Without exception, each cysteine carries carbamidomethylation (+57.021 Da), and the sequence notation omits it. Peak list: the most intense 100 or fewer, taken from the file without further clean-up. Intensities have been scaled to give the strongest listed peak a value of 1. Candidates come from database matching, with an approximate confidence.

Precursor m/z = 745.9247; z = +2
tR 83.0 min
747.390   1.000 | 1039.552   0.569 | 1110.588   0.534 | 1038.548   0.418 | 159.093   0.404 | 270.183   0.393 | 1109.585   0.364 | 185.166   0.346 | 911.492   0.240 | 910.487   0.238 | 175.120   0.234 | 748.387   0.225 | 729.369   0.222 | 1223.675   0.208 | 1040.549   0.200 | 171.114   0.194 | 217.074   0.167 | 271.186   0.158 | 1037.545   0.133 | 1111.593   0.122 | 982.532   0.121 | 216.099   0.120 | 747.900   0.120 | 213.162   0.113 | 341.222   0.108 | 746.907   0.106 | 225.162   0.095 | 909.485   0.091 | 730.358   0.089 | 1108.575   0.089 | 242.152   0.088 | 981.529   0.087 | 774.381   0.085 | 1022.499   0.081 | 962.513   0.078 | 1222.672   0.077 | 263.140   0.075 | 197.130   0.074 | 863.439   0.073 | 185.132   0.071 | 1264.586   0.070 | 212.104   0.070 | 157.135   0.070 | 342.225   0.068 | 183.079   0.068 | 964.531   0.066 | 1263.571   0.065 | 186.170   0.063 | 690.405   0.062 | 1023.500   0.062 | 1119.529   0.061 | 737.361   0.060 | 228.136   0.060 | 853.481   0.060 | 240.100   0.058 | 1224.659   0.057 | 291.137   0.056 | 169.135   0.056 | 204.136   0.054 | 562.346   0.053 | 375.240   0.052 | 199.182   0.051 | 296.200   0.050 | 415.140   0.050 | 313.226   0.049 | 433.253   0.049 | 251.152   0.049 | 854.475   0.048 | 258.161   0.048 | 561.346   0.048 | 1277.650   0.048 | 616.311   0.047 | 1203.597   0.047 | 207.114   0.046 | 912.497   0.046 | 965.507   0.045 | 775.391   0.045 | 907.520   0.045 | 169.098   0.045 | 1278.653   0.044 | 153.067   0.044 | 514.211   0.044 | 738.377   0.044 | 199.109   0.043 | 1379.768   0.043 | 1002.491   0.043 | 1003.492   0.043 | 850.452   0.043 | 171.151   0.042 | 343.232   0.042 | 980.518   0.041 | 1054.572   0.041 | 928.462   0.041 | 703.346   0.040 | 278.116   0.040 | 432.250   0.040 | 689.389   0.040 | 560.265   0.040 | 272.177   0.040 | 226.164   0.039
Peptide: IGVLAGAGYQSVTVR - 0.90
Modified residues: none
Formula: C66H111N19O20
Bonds covered: 10 of 14
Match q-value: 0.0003
Neutral mass: 1489.835 Da
Residues whose order the peaks leave open: I1-G2, G8-Y9, S11-V12, T13-V14
Explained peaks: y_1 at 175.120; y_3 at 375.240; y_5 at 561.346; y_6 at 689.389; y_8 at 909.485; y_9 at 980.518; y_10 at 1037.545; y_11 at 1108.575; b_2 at 171.114; b_3 at 270.183; y_9-H2O at 962.513; b_3 iso1 at 271.186

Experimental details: Material from Bombyx mori was analysed. Conditions of this sample: material: whole animal; time: egg, freshly laid (white); stage: egg. Digestion of the proteins employed trypsin. How were the spectra acquired? On Orbitrap Exploris 480, using HCD.